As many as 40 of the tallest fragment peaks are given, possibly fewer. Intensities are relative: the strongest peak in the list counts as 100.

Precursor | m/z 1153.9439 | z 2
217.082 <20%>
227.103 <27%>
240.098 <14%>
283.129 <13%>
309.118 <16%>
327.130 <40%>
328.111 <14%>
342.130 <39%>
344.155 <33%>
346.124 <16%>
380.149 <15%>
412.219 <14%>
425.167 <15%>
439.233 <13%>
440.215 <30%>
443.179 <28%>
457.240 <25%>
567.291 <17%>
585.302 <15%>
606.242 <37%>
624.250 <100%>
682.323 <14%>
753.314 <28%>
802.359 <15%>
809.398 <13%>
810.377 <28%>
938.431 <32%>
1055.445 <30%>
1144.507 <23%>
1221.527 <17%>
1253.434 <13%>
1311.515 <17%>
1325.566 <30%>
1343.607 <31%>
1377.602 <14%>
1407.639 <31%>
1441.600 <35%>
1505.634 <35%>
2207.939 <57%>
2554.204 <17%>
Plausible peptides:
#1 QSQIQNQQGEDSGS[Phospho]DPEDTY at M+1, 0.50
#2 QSQIQNQQGEDS[Phospho]GSDPEDTY at M+1, 0.40
Too few site-determining ions to place the modification firmly.
Source protein: DNA ligase 1 (LIG1, P18858)
Position in protein: 900-919
Species: Homo sapiens
Measured neutral mass: 2305.873 Da (M+1 peak)
Assignments (top candidate): 624.25 [y5], 327.13 [b3-NH3], 342.13 [internal DPE], 606.24 [y5-H2O], 344.16 [b3], 938.43 [b8-NH3], 1325.57 [b12-H2O], 440.22 [b4-NH3], 443.18 [internal PEDT], 810.38 [b7-NH3], 227.10 [internal PE], 457.24 [b4], 217.08 [internal DT], 567.29 [b5-H2O], 346.12 [internal EDT], 585.30 [b5], 380.15 [y3-H2O], 328.11 [internal EDT-H2O], 682.32 [b6-NH3], 809.40 [b7-H2O], 439.23 [b4-H2O], 1253.43 [y12-H3PO4], 283.13 [y2]

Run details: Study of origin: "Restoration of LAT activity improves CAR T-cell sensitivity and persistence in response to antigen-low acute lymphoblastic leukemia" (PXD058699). Organism(s): Homo sapiens. Digestion: trypsin. Instrument for these spectra: Q Exactive HF-X. Fragment m/z values are singly charged equivalents where a charge could be assigned, and as recorded otherwise.